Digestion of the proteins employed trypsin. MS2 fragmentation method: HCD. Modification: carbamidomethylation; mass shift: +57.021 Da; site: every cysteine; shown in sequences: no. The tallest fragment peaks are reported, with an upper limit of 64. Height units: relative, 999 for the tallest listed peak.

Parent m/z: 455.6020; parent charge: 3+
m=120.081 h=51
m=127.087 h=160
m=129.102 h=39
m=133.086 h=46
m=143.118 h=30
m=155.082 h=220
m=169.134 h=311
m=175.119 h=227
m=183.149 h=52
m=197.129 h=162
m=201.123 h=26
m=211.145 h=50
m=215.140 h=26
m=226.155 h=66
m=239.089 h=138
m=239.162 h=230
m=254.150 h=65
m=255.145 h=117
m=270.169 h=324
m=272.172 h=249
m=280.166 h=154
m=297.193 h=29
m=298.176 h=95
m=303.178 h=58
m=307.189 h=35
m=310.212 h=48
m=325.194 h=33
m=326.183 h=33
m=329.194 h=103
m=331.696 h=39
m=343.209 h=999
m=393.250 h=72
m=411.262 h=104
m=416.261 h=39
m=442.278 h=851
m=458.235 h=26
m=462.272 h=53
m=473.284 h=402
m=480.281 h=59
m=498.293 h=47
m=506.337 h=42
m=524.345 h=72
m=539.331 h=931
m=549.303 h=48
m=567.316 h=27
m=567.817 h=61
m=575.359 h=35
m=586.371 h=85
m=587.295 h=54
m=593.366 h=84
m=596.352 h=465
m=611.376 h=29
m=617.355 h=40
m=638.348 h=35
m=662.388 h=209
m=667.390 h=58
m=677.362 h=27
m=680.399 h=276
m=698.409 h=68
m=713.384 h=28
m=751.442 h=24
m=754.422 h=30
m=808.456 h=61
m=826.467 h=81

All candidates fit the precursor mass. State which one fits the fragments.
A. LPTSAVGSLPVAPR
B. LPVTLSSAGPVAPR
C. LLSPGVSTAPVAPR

(B)
Matches among the b and y ions: 9 for A, 16 for B and 8 for C.

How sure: confident, 98%
Assignments: 343.209 = y3, 539.331 = y5, 442.278 = y4, 596.352 = y6, 270.169 = y5^2, 169.134 = internal PV-CO, 680.399 = b7-H2O, 272.172 = y2, 175.119 = y1, 155.082 = internal GP, 197.129 = internal PV, 127.087 = internal GP-CO, 280.166 = internal PVT-H2O, 255.145 = y2-NH3, 411.262 = b4, 298.176 = internal PVT, 593.366 = b6-H2O, 826.467 = b9, 393.250 = b4-H2O, 524.345 = b5, 698.409 = b7, 254.150 = internal GPV, 808.456 = b9-H2O, 667.390 = y7, 183.149 = a2, 211.145 = b2, 310.212 = b3, 498.293 = internal PVTLS, 506.337 = b5-H2O, 617.355 = y13-H2O^2, 326.183 = y3-NH3, 754.422 = y8, 611.376 = b6, 215.140 = internal TL, 201.123 = internal VT, 751.442 = b8-H2O